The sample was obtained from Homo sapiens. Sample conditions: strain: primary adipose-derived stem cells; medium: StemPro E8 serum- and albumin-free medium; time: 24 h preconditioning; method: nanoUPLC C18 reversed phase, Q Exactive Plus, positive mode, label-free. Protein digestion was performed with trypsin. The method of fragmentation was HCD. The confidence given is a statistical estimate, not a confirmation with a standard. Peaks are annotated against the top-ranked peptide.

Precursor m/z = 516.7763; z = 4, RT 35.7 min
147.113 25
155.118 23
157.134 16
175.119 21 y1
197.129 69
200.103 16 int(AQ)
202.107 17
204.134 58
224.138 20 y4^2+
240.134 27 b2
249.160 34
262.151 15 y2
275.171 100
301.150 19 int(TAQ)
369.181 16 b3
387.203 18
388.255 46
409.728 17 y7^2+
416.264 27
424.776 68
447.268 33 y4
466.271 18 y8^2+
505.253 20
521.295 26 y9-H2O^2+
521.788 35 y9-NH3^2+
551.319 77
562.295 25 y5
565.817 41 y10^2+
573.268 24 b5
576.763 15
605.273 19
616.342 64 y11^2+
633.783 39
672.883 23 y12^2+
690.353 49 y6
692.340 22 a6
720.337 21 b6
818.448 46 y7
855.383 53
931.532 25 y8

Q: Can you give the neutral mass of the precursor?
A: Using (m/z − 1.00728) × 4, the mass is 2063.076 Da.

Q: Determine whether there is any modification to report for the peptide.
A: Yes, the peptide is modified: cyclisation to pyroglutamate on the N-terminus.

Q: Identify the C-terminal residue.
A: Arginine, i.e. R.

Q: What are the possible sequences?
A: (-17.03)-QKEGFFLTAQLKQDGKSR
Assignment confidence: 0.99

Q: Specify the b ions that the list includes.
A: b2, b3, b5 and b6.

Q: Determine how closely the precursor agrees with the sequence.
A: Referenced to the computed m/z of 516.7773, the error is -1.9 ppm.

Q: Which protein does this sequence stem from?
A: Thrombospondin-2 (THBS2, P35442), residues 80 to 97.